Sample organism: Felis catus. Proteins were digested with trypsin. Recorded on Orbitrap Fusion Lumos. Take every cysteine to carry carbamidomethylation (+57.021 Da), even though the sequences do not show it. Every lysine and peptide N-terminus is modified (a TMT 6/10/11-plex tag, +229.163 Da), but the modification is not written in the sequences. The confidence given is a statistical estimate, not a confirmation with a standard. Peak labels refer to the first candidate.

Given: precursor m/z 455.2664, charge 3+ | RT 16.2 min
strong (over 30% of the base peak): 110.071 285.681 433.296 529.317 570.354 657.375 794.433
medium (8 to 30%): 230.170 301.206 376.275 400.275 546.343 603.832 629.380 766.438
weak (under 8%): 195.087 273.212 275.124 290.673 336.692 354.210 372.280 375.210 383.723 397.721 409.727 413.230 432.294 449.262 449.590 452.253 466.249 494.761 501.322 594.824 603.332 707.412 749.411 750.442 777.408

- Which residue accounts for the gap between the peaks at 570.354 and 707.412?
  The residue matching the gap of 137.058 is histidine (H), residue mass 137.059.

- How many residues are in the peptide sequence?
  Peptide length = 8 residues.

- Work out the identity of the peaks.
  376.275: y1
433.296: y2
570.354: y3
285.681: y3(2+)
707.412: y4
354.210: y4(2+)
301.206: b1
400.275: b2
529.317: b3
657.375: b4
794.433: b5
397.721: b5(2+)
466.249: b6(2+)
494.761: b7(2+)
409.727: y5-NH3(2+)
777.408: b5-NH3
273.212: a1
372.280: a2
501.322: a3
629.380: a4
766.438: a5
449.262: p-H2O(3+)
449.590: p-NH3(3+)
195.087: internal HG
275.124: internal HH
110.071: imm. H
230.170: intact tag

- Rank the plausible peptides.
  {"AVEQHHGK": 0.99}

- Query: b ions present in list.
  b1, b2, b3, b4, b5, b6 and b7.

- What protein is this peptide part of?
  Thioredoxin domain-containing protein 17 (TXNDC17, A0ABI8ADY3), residues 18 to 25.

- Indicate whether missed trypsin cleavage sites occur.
  Missed cleavages: none.